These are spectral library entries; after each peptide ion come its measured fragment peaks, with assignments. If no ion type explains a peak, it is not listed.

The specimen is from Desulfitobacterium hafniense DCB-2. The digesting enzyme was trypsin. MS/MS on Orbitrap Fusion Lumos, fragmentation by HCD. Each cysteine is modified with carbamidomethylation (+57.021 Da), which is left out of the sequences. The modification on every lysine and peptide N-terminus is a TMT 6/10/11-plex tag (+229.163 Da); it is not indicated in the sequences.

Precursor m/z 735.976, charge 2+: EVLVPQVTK
```
801.510   1000 y(5)
571.370   802 b(3)
458.285   544 b(2)
670.440   438 b(4)
359.216   425 b(1)
230.172   333 whole tag
477.328   186 y(2)
376.279   166 y(1)
576.397   150 y(3)
430.290   140 a(2)
331.221   128 a(1)
900.579   121 y(6)
226.120   106 internal PQ
543.375   101 a(3)
642.444   85 a(4)
1013.664   69 y(7)
325.190   61 internal VPQ
704.456   61 y(4)
1112.732   37 y(8)
895.552   32 b(6)
213.161   24 internal VL
783.499   23 y(5)-H2O
198.125   23 internal PQ-CO
687.429   23 y(4)-NH3
994.621   17 b(7)
426.238   17 internal PQVT
401.258   12 y(5)²⁺
726.968   11 precursor-H2O²⁺
185.166   11 internal VL-CO
459.317   11 y(2)-H2O
784.479   10 y(5)-NH3
```
Match confidence: 0.99

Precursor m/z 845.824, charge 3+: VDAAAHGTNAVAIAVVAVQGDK
```
569.302   1000 b(10)²⁺
654.356   681 b(12)²⁺
533.783   514 b(9)²⁺
618.837   487 b(11)²⁺
657.384   365 b(5)
376.280   294 y(1)
548.330   268 y(3)
676.390   223 y(4)
775.459   181 y(5)
230.172   172 whole tag
945.566   170 y(7)
524.778   163 b(9)-H2O²⁺
710.898   158 b(13)²⁺
586.346   152 b(4)
746.417   139 b(14)²⁺
426.237   135 b(7)²⁺
397.726   127 b(6)²⁺
794.444   127 b(6)
476.761   123 b(8)²⁺
110.072   107 Imm-H
560.297   96 b(10)-H2O²⁺
1115.674   86 y(9)
444.271   83 b(2)
1044.636   82 y(8)
659.364   71 y(4)-NH3
467.756   67 b(8)-H2O²⁺
645.846   60 b(12)-NH3²⁺
491.308   57 y(2)
610.328   50 b(11)-NH3²⁺
609.832   48 b(11)-H2O²⁺
515.308   47 b(3)
645.350   44 b(12)-H2O²⁺
270.184   40 internal AVV
1299.796   38 y(11)
766.449   36 a(6)
341.222   35 internal AVVA
344.160   35 internal GTNA
629.389   34 a(5)
1228.758   30 y(10)
171.114   29 internal AV
851.466   29 b(7)
1137.597   23 b(10)
1066.560   22 b(9)
355.237   22 internal AVAI
143.119   21 internal AV-CO
256.168   21 internal AIA
329.242   20 b(1)
1236.666   20 b(11)
1307.703   19 b(12)
```
Match confidence: 0.99

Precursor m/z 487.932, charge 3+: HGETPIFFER
```
175.121   1000 y(1)
230.173   201 whole tag
158.094   124 y(1)-NH3
598.304   43 y(4)
112.088   41 Imm-R-NH3
110.072   40 Imm-H
482.261   30 precursor-NH3³⁺
711.389   27 y(5)
553.299   27 b(3)
808.443   24 y(6)
451.235   19 y(3)
157.110   19 y(1)-H2O
120.082   19 Imm-F
```
Match confidence: 0.99

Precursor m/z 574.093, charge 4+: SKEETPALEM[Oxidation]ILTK
```
601.351   1000 b(7)²⁺
477.328   962 y(2)
722.415   755 b(9)²⁺
657.893   523 b(8)²⁺
590.413   481 y(3)
376.279   460 y(1)
517.305   240 b(5)²⁺
466.780   178 b(4)²⁺
795.934   177 b(10)²⁺
230.172   176 whole tag
703.498   154 y(4)
572.403   131 y(3)-H2O
508.299   122 b(5)-H2O²⁺
277.088   81 internal EM[Oxidation]
1033.603   78 b(5)
102.056   59 Imm-E
1201.688   58 b(7)
243.135   55 internal LE
932.553   46 b(4)
259.077   45 internal EM[Oxidation]-H2O
```
Match confidence: 0.99